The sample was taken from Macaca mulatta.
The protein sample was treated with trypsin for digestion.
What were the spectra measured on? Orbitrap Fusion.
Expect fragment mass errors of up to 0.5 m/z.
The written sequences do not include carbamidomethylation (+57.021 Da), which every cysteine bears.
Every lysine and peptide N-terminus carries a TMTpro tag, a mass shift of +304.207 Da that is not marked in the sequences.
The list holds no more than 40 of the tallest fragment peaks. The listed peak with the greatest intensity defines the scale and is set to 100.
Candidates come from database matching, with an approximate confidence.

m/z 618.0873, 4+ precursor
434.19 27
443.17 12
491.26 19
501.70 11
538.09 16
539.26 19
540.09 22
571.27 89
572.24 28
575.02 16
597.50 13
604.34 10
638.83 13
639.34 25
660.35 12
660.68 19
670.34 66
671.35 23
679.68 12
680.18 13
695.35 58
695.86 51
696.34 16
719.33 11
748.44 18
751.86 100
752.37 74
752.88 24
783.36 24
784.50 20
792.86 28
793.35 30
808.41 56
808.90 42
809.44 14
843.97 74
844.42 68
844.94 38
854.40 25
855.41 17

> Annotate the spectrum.
434.19 → y3 +CVR
571.27 → y4 +H
670.34 → y5 +V
783.36 → y6 +I
854.40 → y7 +A
597.50 → y10++ +LLL
719.33 → y12++ +ED
792.86 → y13++ +F
491.26 → b2 +GE
604.34 → b3 +L
748.44 → b5 +SG
443.17 → b6++ +H
638.83 → b9++ +FED
695.35 → b10++ +L
751.86 → b11++ +L
808.41 → b12++ +L
843.97 → b13++ +A
572.24 → y4 isotope
671.35 → y5 isotope
855.41 → y7 isotope

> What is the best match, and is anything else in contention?
GELSGHFEDLLLAIVHCVR (confidence 0.99)

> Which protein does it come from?
Annexin (ANXA3, F6Z8Y2), residues 230 to 248 (shared; other genes: 1).

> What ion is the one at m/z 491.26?
Identity of m/z 491.26: b2 - the first 2 residues (GE), charge 1+.